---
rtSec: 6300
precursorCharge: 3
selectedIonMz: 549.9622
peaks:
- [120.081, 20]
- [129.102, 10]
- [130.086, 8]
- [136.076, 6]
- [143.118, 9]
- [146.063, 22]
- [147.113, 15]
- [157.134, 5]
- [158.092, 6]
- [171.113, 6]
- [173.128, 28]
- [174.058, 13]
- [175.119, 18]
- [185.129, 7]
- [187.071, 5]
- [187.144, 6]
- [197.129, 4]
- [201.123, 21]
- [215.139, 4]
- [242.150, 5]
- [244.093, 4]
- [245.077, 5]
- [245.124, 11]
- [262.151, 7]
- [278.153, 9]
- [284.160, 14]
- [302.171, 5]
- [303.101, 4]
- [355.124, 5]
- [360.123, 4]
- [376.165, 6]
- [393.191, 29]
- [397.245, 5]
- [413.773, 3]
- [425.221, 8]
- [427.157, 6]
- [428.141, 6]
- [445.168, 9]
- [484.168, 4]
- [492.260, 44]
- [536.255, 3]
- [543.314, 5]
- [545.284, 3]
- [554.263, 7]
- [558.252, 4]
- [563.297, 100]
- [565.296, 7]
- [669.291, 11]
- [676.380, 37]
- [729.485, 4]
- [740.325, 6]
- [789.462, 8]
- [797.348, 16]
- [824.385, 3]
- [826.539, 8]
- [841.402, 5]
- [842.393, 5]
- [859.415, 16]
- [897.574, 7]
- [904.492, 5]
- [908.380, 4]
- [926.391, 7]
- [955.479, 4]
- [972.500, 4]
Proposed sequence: LSTIQNSDIIAVMSR
Estimated probability: 99%
Calculated mass: 1646.8662 Da
Share of listed intensity explained: 64%
Cleavages seen: 11 of 14
Protein match: Bile salt export pump (LOC127378842, A0A8C4HBF1)
Protein positions: 1320-1334
Measured neutral mass: 1646.865 Da
Peak labels:
ion	m/z
internal-AV-CO	143.118
internal-IA-CO	157.134
y_1-NH3+	158.092
internal-AV	171.113
a_2+	173.128
y_1+	175.119
internal-IA	185.129
internal-TI-CO	187.144
internal-TI-H2O	197.129
b_2+	201.123
internal-TI	215.139
internal-IQ	242.150
y_2-NH3+	245.124
y_2+	262.151
b_3-H2O+	284.160
b_3+	302.171
y_3-NH3+	376.165
y_3+	393.191
b_4-H2O+	397.245
internal-QNSD	445.168
y_4+	492.260
b_5+	543.314
y_5-H2O+	545.284
y_5+	563.297
y_6+	676.380
y_7+	789.462
b_8-H2O+	841.402
b_8-NH3+	842.393
b_8+	859.415
y_8+	904.492
b_9-NH3+	955.479
b_9+	972.500

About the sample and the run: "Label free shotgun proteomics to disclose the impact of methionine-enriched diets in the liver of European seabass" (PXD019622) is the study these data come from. Sampled organism(s): Dicentrarchus labrax. Sample details: material: liver; time: 85 days of feeding. The sample was digested using trypsin. Tandem mass spectra were obtained on Q Exactive.